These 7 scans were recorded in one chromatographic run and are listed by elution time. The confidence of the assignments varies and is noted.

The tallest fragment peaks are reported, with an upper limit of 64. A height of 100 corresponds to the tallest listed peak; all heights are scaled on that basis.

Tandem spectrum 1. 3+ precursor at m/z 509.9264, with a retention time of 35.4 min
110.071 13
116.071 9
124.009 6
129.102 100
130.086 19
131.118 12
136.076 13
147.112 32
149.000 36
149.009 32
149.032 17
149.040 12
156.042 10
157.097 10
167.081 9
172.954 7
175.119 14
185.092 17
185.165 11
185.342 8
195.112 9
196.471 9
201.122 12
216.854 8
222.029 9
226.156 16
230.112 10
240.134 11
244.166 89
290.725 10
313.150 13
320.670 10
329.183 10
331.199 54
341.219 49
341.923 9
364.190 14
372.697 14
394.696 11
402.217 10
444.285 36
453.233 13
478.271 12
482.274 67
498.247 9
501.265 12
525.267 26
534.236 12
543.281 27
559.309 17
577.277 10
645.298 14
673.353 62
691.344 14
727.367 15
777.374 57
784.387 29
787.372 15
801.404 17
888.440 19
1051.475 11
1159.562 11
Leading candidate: [Formyl]-KKEEPSQNDISPK 0.85
Fragment matches:
110.071 13 n/a
116.071 9 n/a
124.009 6 n/a
129.102 100 a1
130.086 19 y1-NH3
131.118 12 n/a
136.076 13 n/a
147.112 32 y1
149.000 36 n/a
149.009 32 n/a
149.032 17 n/a
149.040 12 n/a
156.042 10 n/a
157.097 10 b1
167.081 9 internal PS-H2O
172.954 7 n/a
175.119 14 n/a
185.092 17 internal PS
185.165 11 n/a
185.342 8 n/a
195.112 9 n/a
196.471 9 n/a
201.122 12 internal IS
216.854 8 n/a
222.029 9 n/a
226.156 16 y2-H2O
230.112 10 n/a
240.134 11 n/a
244.166 89 y2
290.725 10 n/a
313.150 13 internal PSQ
320.670 10 b5++
329.183 10 n/a
331.199 54 y3
341.219 49 n/a
341.923 9 n/a
364.190 14 b6++
372.697 14 n/a
394.696 11 n/a
402.217 10 n/a
444.285 36 y4
453.233 13 n/a
478.271 12 n/a
482.274 67 n/a
498.247 9 n/a
501.265 12 n/a
525.267 26 b4-H2O
534.236 12 b9-NH3++
543.281 27 b4
559.309 17 y5
577.277 10 n/a
645.298 14 n/a
673.353 62 y6
691.344 14 b12++
727.367 15 b6
777.374 57 n/a
784.387 29 y7-NH3
787.372 15 n/a
801.404 17 y7
888.440 19 y8
1051.475 11 n/a
1159.562 11 n/a

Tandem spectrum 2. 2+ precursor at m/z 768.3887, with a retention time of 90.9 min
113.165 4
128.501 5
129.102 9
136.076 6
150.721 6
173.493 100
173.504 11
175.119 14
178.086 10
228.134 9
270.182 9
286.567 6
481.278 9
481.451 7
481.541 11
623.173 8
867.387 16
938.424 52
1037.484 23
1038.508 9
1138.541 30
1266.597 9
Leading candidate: LGVQTVAVYS[Formyl]EADR 0.35
Fragment matches:
113.165 4 n/a
128.501 5 n/a
129.102 9 n/a
136.076 6 imm(Y)
150.721 6 n/a
173.493 100 n/a
173.504 11 n/a
175.119 14 y1
178.086 10 n/a
228.134 9 internal VQ
270.182 9 b3
286.567 6 n/a
481.278 9 b5-H2O
481.451 7 n/a
481.541 11 n/a
623.173 8 n/a
867.387 16 y7
938.424 52 y8
1037.484 23 y9
1038.508 9 n/a
1138.541 30 y10
1266.597 9 y11

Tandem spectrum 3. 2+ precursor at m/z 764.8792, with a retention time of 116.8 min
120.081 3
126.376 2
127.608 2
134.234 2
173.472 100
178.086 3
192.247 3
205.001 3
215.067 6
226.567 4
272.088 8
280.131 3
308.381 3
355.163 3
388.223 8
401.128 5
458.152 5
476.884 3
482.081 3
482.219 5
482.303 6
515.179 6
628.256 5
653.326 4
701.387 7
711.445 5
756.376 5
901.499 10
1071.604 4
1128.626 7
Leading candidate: [Formyl]-DAGEGGLSLAIEGPSK 0.90
Fragment matches:
120.081 3 n/a
126.376 2 n/a
127.608 2 n/a
134.234 2 n/a
173.472 100 n/a
178.086 3 n/a
192.247 3 n/a
205.001 3 n/a
215.067 6 b2
226.567 4 n/a
272.088 8 b3
280.131 3 n/a
308.381 3 n/a
355.163 3 n/a
388.223 8 y4
401.128 5 b4
458.152 5 b5
476.884 3 n/a
482.081 3 n/a
482.219 5 n/a
482.303 6 n/a
515.179 6 b6
628.256 5 b7
653.326 4 n/a
701.387 7 y7
711.445 5 n/a
756.376 5 n/a
901.499 10 y9
1071.604 4 y11
1128.626 7 y12

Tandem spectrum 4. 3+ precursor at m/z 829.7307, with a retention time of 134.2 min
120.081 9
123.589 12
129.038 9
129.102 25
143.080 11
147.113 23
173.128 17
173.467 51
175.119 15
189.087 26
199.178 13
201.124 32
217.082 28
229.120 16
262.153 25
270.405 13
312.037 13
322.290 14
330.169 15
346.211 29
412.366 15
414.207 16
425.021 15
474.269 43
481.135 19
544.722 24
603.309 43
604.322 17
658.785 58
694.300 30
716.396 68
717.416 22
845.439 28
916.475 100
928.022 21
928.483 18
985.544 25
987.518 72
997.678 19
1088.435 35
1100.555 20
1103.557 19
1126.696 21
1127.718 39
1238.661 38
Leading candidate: SED[Dehydrated]STKDDIDLDALAAEIEGAGAAK 0.20; else SEDSTKDD[Dehydrated]IDLDALAAEIEGAGAAK 0.20; else SEDSTKDDID[Dehydrated]LDALAAEIEGAGAAK 0.20; else SEDSTKD[Dehydrated]DIDLDALAAEIEGAGAAK 0.15
Same sequence; the site is what is uncertain.
Fragment matches (top candidate):
120.081 9 n/a
123.589 12 n/a
129.038 9 n/a
129.102 25 y1-H2O
143.080 11 n/a
147.113 23 y1
173.128 17 n/a
173.467 51 n/a
175.119 15 n/a
189.087 26 a2
199.178 13 n/a
201.124 32 y2-NH3
217.082 28 b2
229.120 16 y6-NH3++
262.153 25 n/a
270.405 13 n/a
312.037 13 n/a
322.290 14 n/a
330.169 15 n/a
346.211 29 y4
412.366 15 n/a
414.207 16 n/a
425.021 15 n/a
474.269 43 y6
481.135 19 n/a
544.722 24 b10++
603.309 43 y7
604.322 17 n/a
658.785 58 b12++
694.300 30 b13++
716.396 68 y8
717.416 22 n/a
845.439 28 y9
916.475 100 y10
928.022 21 n/a
928.483 18 n/a
985.544 25 n/a
987.518 72 y11
997.678 19 n/a
1088.435 35 b10
1100.555 20 n/a
1103.557 19 n/a
1126.696 21 n/a
1127.718 39 n/a
1238.661 38 n/a

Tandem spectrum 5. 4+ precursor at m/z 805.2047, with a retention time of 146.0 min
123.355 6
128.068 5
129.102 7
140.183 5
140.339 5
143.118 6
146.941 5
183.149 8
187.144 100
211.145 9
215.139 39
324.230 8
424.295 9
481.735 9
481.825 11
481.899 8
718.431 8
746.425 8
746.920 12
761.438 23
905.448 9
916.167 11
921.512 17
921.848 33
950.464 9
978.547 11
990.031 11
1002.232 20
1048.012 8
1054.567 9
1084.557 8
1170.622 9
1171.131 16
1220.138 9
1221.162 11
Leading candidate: TLAGLPLLVAYKEDEIPVLK[Carboxymethyl]DELIHELK 0.30
Fragment matches:
123.355 6 n/a
128.068 5 n/a
129.102 7 y1-H2O
140.183 5 n/a
140.339 5 n/a
143.118 6 n/a
146.941 5 n/a
183.149 8 n/a
187.144 100 a2
211.145 9 n/a
215.139 39 b2
324.230 8 internal LPL
424.295 9 n/a
481.735 9 n/a
481.825 11 n/a
481.899 8 n/a
718.431 8 n/a
746.425 8 y12++
746.920 12 y12++ M+1
761.438 23 n/a
905.448 9 n/a
916.167 11 n/a
921.512 17 y23+++
921.848 33 y23+++ M+1
950.464 9 n/a
978.547 11 n/a
990.031 11 n/a
1002.232 20 n/a
1048.012 8 n/a
1054.567 9 n/a
1084.557 8 n/a
1170.622 9 y19++
1171.131 16 y19++ M+1
1220.138 9 n/a
1221.162 11 n/a

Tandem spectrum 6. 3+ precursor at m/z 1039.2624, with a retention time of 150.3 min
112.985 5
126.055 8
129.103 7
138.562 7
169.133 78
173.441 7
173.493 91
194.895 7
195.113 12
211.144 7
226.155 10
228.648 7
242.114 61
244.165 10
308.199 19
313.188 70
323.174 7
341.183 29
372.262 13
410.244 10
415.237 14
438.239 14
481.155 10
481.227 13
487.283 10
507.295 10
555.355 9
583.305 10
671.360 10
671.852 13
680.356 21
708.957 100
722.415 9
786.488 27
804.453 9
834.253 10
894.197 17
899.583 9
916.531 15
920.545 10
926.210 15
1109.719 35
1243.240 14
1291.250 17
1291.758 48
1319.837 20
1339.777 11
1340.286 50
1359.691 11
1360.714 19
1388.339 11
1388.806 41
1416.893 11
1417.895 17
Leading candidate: SGPVPPPPPLGFLGGQNSPPLPILPFGLKPK 0.90
Fragment matches:
112.985 5 n/a
126.055 8 n/a
129.103 7 y1-H2O
138.562 7 n/a
169.133 78 n/a
173.441 7 n/a
173.493 91 n/a
194.895 7 n/a
195.113 12 n/a
211.144 7 n/a
226.155 10 y2-H2O
228.648 7 n/a
242.114 61 b3
244.165 10 y2
308.199 19 internal PPL
313.188 70 a4
323.174 7 b4-H2O
341.183 29 b4
372.262 13 y3
410.244 10 a5
415.237 14 internal PLGF
438.239 14 b5
481.155 10 n/a
481.227 13 n/a
487.283 10 n/a
507.295 10 n/a
555.355 9 y10++
583.305 10 n/a
671.360 10 n/a
671.852 13 n/a
680.356 21 n/a
708.957 100 y13++
722.415 9 n/a
786.488 27 y7
804.453 9 n/a
834.253 10 n/a
894.197 17 n/a
899.583 9 y8
916.531 15 n/a
920.545 10 n/a
926.210 15 n/a
1109.719 35 y10
1243.240 14 n/a
1291.250 17 y25++
1291.758 48 y25++ M+1
1319.837 20 y12
1339.777 11 y26++
1340.286 50 n/a
1359.691 11 n/a
1360.714 19 n/a
1388.339 11 n/a
1388.806 41 n/a
1416.893 11 y13
1417.895 17 y13 M+1

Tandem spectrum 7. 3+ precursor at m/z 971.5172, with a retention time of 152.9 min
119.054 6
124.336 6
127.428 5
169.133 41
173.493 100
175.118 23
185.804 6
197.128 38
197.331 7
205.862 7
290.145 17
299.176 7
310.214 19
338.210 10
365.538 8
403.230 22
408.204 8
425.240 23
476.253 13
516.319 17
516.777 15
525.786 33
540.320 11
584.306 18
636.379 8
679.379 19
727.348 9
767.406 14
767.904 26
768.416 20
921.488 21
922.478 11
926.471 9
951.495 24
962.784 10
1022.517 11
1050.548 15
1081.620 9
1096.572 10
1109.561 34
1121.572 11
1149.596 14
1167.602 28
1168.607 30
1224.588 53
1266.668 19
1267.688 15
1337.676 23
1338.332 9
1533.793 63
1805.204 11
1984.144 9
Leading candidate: QILGQLDGGS[Formyl]VAVLPVIDSTNQYLLDR 0.70
Fragment matches:
119.054 6 n/a
124.336 6 n/a
127.428 5 n/a
169.133 41 internal PV-CO
173.493 100 n/a
175.118 23 y1
185.804 6 n/a
197.128 38 internal PV
197.331 7 n/a
205.862 7 n/a
290.145 17 y2
299.176 7 n/a
310.214 19 internal VLP
338.210 10 b3-NH3
365.538 8 n/a
403.230 22 y3
408.204 8 n/a
425.240 23 internal PVID
476.253 13 n/a
516.319 17 y4
516.777 15 n/a
525.786 33 n/a
540.320 11 b5
584.306 18 n/a
636.379 8 b6-NH3
679.379 19 y5
727.348 9 n/a
767.406 14 y13++
767.904 26 y13++ M+1
768.416 20 b7
921.488 21 y7
922.478 11 n/a
926.471 9 n/a
951.495 24 n/a
962.784 10 n/a
1022.517 11 y8
1050.548 15 n/a
1081.620 9 n/a
1096.572 10 b11
1109.561 34 y9
1121.572 11 y21-H2O++
1149.596 14 b12-H2O
1167.602 28 b12
1168.607 30 b12 M+1
1224.588 53 y10
1266.668 19 b13
1267.688 15 n/a
1337.676 23 y11
1338.332 9 n/a
1533.793 63 y13
1805.204 11 n/a
1984.144 9 n/a

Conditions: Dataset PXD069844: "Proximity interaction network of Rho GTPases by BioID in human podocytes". In terms of species, the sample is from Homo sapiens. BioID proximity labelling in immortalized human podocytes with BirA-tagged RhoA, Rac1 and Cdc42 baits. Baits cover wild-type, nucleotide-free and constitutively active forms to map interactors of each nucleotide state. Sample conditions: material: immortalized podocytes, streptavidin pulldown. Digestion protease: trypsin. MS/MS acquired on Orbitrap Fusion.